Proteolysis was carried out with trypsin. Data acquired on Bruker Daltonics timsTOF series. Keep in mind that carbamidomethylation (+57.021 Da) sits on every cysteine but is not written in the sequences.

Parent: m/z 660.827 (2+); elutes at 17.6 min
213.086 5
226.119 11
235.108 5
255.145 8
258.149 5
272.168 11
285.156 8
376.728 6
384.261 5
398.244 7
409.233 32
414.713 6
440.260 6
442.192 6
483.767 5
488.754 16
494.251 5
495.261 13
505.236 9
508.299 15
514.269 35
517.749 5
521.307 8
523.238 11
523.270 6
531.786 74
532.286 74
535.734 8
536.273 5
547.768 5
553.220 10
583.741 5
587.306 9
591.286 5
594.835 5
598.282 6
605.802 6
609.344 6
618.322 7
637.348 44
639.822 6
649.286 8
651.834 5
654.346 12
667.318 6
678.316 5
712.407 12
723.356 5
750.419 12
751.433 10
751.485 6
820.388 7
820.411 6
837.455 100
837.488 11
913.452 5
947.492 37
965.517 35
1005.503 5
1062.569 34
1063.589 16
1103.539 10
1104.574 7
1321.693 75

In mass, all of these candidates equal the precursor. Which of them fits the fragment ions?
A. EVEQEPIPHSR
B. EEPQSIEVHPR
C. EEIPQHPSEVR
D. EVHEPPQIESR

The answer is EEPQSIEVHPR, option B.

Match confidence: 99%
Fragment ions: 226.119 -> int(PQ), 255.145 -> y2-NH3, 272.168 -> y2, 409.233 -> y3, 442.192 -> int(EPQS), 508.299 -> y4, 523.270 -> y9-NH3^2, 531.786 -> y9^2, 532.286 -> y9^2+i, 553.220 -> b5-H2O, 587.306 -> y10-H2O^2, 637.348 -> y5, 651.834 -> prec-H2O^2, 654.346 -> int(PQSIEV), 750.419 -> y6, 837.455 -> y7, 947.492 -> y8-H2O, 965.517 -> y8, 1062.569 -> y9